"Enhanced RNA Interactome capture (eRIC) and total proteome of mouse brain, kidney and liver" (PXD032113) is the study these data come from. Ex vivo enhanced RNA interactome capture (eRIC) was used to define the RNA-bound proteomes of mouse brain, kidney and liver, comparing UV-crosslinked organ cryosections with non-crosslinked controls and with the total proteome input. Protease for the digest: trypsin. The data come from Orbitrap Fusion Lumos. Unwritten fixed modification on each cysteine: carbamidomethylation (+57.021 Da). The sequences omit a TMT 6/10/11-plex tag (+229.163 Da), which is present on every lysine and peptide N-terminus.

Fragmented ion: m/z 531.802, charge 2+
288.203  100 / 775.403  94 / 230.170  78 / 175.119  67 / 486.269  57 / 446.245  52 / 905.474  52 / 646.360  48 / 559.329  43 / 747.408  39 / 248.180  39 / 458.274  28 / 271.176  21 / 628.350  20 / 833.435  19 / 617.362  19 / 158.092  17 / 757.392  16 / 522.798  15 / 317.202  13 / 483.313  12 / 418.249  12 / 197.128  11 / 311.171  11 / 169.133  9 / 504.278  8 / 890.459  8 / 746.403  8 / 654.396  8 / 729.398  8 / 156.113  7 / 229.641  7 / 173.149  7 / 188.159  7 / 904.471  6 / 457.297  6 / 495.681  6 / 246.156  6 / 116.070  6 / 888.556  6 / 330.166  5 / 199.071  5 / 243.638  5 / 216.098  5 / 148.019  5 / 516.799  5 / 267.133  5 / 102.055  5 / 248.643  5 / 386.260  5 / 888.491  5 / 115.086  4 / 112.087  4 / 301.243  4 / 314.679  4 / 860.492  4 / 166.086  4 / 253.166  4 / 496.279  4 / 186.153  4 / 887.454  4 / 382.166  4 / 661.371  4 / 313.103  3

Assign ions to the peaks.
175.119: y1 +R, 288.203: y2 +L, 504.278: y4 +SE, 617.362: y5 +I, 746.403: y6 +E, 317.202: b1 +S, 446.245: b2 +E, 559.329: b3 +I, 646.360: b4 +S, 775.403: b5 +E, 888.491: b6 +L, 158.092: y1-17, 271.176: y2-17, 486.269: y4-18, 243.638: y4-18(2+), 628.350: b4-18, 757.392: b5-18, 418.249: a2, 747.408: a5, 860.492: a6, 522.798: prec-18(2+), 330.166: internal EIS, 102.055: Imm-E, 112.087: Imm-R-17, 230.170: tag ion

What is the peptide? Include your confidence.
SEISELR (highly likely, 95%)

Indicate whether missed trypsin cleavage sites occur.
None present.